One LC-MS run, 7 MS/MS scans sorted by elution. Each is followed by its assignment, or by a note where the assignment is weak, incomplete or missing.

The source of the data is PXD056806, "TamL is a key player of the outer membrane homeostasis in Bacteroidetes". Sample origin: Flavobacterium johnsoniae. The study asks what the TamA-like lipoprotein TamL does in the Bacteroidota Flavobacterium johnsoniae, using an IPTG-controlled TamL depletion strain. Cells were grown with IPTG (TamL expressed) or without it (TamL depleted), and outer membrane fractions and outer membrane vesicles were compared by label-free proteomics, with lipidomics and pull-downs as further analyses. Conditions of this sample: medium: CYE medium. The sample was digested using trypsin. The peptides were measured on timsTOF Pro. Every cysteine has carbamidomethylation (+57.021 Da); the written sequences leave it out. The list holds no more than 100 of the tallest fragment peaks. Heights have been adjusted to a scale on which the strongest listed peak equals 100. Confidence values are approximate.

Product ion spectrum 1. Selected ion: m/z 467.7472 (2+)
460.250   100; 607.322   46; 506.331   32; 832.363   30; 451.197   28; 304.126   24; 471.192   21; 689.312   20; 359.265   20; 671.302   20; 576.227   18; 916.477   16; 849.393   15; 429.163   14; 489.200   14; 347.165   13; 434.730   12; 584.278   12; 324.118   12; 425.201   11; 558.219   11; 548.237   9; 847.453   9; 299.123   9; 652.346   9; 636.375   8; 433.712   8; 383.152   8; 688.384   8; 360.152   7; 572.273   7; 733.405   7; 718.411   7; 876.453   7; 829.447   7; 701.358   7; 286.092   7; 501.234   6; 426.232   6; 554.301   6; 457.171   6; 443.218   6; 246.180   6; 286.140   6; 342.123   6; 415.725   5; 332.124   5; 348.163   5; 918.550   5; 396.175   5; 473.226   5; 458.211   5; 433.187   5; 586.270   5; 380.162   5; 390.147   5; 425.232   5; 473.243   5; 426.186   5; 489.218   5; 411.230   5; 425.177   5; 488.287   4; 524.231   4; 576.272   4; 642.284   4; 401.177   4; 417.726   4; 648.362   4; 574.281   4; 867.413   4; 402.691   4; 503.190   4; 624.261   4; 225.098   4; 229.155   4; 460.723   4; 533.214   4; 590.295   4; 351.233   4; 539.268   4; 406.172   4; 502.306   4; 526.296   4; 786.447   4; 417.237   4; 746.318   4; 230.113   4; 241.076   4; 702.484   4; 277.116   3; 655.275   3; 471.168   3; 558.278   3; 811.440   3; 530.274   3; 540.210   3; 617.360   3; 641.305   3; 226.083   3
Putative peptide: SETE[Dehydrated]FLVK, tentative, 40%; SET[Dehydrated]EFLVK, tentative, 40%; SE[Dehydrated]TEFLVK, doubtful, 5%
Ions assigned (best match): 229.16 y2-NH3, 246.18 y2, 359.27 y3, 429.16 b4, 506.33 y4, 548.24 a5, 558.22 b5-H2O, 576.23 b5, 617.36 y5, 671.30 b6-H2O, 689.31 b6, 718.41 y6, 829.45 y7-H2O, 847.45 y7

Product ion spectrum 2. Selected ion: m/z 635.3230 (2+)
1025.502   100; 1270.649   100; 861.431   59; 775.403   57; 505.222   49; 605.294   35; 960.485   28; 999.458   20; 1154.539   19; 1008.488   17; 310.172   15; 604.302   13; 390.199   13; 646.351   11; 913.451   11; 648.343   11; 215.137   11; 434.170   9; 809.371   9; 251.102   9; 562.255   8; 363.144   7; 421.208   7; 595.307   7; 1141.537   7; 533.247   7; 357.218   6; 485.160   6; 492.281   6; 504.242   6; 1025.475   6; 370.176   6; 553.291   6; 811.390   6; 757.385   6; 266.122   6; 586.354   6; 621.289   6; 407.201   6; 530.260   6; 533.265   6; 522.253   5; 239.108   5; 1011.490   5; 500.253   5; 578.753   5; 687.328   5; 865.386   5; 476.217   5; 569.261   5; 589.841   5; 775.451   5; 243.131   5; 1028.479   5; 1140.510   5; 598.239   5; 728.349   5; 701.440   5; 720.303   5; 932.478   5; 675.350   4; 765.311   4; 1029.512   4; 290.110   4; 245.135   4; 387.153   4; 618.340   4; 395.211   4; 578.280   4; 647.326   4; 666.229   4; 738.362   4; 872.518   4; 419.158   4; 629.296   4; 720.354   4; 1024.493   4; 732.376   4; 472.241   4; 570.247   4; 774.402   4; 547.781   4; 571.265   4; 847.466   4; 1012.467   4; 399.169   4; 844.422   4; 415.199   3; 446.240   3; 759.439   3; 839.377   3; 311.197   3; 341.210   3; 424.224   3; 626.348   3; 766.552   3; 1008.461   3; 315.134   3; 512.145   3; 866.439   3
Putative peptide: KLN[Deamidated]GNFGLDYK, doubtful, 20%; KIN[Deamidated]GNFGLDYK, doubtful, 5%
Ions assigned (best match): 310.17 y2, 357.22 b3, 407.20 y3-H2O, 472.24 b9-NH3++, 578.28 y5-NH3, 595.31 y5, 675.35 b6, 732.38 b7, 839.38 y7-NH3, 913.45 y8, 960.49 b9, 1028.48 y9, 1141.54 y10

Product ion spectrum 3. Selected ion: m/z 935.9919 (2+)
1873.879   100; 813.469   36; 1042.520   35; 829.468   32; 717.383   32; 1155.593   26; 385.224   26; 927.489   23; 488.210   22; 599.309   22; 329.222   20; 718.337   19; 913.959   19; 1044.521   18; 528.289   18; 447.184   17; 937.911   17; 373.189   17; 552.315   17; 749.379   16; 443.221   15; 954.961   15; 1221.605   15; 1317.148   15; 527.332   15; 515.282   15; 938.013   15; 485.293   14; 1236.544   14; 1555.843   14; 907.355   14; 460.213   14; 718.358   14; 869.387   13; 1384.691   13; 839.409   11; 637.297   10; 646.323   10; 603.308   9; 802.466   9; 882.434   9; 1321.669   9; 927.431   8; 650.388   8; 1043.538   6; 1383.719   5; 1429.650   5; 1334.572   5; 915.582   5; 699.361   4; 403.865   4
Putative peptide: TVVTSDLIN[Deamidated]NYVLQYK, fairly confident, 85%
Ions assigned: 603.31 b6, 650.39 y5, 829.47 b8, 927.49 y7, 1042.52 y8, 1155.59 y9, 1221.61 b11, 1383.72 y11

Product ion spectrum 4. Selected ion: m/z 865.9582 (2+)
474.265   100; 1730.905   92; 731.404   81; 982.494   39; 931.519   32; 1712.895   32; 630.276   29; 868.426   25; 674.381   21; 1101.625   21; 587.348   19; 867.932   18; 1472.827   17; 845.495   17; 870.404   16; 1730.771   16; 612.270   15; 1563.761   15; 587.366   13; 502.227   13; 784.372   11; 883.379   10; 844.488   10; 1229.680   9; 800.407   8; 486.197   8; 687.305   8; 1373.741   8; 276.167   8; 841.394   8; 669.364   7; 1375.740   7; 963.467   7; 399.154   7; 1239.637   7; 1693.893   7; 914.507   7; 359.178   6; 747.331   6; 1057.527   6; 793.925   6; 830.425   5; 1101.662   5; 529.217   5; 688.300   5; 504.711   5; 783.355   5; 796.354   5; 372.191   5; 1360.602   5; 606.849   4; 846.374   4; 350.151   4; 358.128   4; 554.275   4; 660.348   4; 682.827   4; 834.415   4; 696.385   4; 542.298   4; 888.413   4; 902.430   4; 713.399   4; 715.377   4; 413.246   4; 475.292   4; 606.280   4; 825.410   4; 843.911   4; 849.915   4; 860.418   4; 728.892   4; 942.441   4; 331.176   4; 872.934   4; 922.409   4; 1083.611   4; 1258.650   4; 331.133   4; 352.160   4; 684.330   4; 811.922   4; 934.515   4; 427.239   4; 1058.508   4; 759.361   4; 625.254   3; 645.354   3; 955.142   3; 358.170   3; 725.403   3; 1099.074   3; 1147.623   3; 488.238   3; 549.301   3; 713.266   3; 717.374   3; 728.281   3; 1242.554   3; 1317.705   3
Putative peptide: GSNVGSQGLSIGSLPTTR, confident, 99%
Cleavage: one end was not made by the enzyme
Ions assigned: 276.17 y2, 358.17 b4, 474.27 y4, 502.23 b6, 587.35 y5, 612.27 b7-H2O, 630.28 b7, 674.38 y6, 687.31 b8, 713.40 y7-H2O, 731.40 y7, 783.36 b9-NH3, 793.93 y16++, 844.49 y8, 870.40 b10-NH3, 931.52 y9, 982.49 b11-H2O, 1057.53 b12, 1083.61 y11-H2O, 1101.63 y11, 1229.68 y12, 1239.64 b14-H2O, 1373.74 y14, 1730.91 precursor

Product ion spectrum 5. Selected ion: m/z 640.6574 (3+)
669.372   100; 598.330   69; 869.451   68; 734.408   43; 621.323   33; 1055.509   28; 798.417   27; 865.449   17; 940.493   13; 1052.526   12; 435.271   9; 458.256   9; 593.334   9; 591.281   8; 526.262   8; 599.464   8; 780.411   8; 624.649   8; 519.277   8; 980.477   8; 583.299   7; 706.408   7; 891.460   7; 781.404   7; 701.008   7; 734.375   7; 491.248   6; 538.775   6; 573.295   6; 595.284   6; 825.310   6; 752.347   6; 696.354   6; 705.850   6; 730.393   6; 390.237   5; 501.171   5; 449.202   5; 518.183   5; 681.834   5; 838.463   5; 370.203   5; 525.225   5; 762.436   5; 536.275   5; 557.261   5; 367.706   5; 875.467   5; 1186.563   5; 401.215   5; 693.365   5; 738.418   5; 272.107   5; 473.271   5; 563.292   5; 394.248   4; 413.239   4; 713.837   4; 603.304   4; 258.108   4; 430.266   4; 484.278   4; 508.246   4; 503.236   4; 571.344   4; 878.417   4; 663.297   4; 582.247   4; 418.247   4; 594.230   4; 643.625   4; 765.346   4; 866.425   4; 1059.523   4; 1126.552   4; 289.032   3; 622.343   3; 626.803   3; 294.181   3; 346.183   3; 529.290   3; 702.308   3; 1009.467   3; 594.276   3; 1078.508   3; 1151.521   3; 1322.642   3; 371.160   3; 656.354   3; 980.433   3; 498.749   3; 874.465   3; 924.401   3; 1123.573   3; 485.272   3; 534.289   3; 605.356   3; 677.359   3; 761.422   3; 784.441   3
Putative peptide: SKEIYLMN[Deamidated]AAEAYFLR, confident, 99%
Ions assigned: 258.11 internal-N[Deamidated]AA, 367.71 b6++, 390.24 internal-IYL, 418.25 y3-NH3, 430.27 a4, 435.27 y3, 458.26 b4, 519.28 internal-EIYL, 526.26 b9++, 534.29 internal-KEIY, 593.33 a5, 598.33 y4, 603.30 b5-H2O, 621.32 b5, 669.37 y5, 734.41 b6, 780.41 y6-H2O, 798.42 y6, 865.45 b7, 869.45 y7, 940.49 y8, 980.48 b8, 1055.51 y9, 1186.56 y10, 1322.64 b12

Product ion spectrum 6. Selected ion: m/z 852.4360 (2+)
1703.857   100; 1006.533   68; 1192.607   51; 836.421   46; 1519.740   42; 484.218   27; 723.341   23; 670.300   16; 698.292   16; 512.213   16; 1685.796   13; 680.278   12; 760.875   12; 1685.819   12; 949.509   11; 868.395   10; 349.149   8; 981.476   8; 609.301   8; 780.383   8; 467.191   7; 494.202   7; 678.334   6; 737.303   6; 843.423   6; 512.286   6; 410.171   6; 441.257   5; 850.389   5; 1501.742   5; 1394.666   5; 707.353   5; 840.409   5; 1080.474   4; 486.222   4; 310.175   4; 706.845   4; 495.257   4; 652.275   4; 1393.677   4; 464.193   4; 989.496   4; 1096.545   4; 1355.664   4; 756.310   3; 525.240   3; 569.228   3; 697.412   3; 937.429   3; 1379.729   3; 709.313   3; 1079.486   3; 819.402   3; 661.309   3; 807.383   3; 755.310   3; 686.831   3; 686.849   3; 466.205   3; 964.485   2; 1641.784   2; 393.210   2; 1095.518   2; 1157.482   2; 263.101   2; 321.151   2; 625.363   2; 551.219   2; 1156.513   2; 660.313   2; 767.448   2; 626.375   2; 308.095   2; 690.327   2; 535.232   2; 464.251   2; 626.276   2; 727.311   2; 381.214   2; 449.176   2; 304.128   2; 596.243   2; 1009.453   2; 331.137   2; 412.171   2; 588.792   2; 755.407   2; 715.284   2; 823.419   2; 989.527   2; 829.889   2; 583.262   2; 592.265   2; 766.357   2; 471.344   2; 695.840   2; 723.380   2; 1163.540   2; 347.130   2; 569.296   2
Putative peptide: no confident match

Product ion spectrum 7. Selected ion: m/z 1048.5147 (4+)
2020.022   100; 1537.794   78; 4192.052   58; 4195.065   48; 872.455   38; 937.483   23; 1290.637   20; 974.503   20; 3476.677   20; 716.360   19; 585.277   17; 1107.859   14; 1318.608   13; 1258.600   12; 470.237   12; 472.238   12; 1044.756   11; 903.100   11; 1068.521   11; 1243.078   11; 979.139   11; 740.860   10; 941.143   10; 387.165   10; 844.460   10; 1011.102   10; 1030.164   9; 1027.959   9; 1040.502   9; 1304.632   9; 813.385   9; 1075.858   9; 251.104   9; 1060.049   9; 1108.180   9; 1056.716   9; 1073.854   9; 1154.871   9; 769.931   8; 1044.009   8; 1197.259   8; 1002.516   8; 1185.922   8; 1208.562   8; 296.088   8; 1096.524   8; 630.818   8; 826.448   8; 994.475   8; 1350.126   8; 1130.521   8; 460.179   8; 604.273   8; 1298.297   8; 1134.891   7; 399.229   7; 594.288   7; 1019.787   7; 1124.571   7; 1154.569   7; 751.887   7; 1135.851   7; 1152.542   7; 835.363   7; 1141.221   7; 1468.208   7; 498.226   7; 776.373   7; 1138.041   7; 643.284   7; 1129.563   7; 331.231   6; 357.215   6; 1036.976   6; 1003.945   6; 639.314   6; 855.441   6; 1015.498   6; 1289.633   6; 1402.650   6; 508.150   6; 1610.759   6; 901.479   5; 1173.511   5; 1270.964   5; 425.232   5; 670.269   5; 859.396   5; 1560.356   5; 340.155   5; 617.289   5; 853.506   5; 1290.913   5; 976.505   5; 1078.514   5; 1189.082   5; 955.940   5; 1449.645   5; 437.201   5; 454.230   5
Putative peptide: N[Deamidated]GLVSMLGVTNGNLNQSNEEVFYTAGPNTNTTHSPSILAK, fairly confident, 90%
Ions assigned: 331.23 y3, 357.22 internal-GLVS, 454.23 b5-H2O, 470.24 internal-NLNQ, 472.24 b5, 585.28 b6-H2O, 716.36 b7, 844.46 a9, 855.44 y17++, 872.46 b9, 1044.01 precursor-H2O++++, 1060.05 y20++, 1124.57 y21++, 1189.08 y22++, 1258.60 b13, 1289.63 y24++, 1537.79 y15, 2020.02 y19